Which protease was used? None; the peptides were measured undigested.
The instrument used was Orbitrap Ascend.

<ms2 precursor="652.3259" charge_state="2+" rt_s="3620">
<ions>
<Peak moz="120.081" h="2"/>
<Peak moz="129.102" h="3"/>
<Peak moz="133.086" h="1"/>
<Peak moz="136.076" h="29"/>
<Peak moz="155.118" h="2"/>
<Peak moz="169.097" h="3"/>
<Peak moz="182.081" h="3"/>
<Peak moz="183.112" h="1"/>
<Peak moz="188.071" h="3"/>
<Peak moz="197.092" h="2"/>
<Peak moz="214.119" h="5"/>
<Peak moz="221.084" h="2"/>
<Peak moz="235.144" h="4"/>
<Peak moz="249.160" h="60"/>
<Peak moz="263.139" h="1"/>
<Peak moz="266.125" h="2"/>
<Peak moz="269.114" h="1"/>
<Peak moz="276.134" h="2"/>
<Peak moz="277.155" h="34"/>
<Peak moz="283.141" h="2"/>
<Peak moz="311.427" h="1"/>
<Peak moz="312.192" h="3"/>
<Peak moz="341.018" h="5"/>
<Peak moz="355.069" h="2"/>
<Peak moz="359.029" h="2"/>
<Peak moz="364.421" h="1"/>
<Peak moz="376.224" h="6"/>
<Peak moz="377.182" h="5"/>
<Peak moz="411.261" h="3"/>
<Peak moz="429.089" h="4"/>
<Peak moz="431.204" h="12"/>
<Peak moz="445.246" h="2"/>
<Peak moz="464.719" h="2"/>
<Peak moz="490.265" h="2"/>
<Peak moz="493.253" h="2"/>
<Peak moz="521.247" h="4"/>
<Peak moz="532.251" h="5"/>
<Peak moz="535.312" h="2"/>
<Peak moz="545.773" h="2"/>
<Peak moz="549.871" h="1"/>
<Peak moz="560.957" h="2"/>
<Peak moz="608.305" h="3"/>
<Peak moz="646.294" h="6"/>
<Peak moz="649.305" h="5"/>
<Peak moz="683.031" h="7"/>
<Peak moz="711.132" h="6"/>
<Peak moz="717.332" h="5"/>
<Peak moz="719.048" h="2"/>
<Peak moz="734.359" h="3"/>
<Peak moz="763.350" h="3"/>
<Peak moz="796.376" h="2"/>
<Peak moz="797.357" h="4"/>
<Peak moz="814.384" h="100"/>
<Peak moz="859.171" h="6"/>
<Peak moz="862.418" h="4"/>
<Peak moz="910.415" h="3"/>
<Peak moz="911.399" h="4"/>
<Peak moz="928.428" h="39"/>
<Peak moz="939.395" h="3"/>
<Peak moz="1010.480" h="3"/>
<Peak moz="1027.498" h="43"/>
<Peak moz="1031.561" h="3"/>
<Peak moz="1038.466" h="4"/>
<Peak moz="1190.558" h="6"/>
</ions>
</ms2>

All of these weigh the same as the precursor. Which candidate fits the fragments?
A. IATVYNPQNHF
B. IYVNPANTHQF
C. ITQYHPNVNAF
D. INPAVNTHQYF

Selected: B, IYVNPANTHQF.

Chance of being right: 99%
Annotation: 431.204 (y3), 532.251 (y4), 646.294 (y5), 717.332 (y6), 814.384 (y7), 928.428 (y8), 464.719 (y8++), 1027.498 (y9), 1190.558 (y10), 277.155 (b2), 376.224 (b3), 490.265 (b4), 276.134 (y2-H2O), 796.376 (y7-H2O), 797.357 (y7-NH3), 910.415 (y8-H2O), 911.399 (y8-NH3), 249.160 (a2), 169.097 (internal-PA), 214.119 (internal-VN), 235.144 (internal-YV-CO), 263.139 (internal-YV), 266.125 (internal-HQ), 283.141 (internal-NPA), 377.182 (internal-YVN), 521.247 (internal-PANTH), 649.305 (internal-PANTHQ), 120.081 (imm(F)), 136.076 (imm(Y))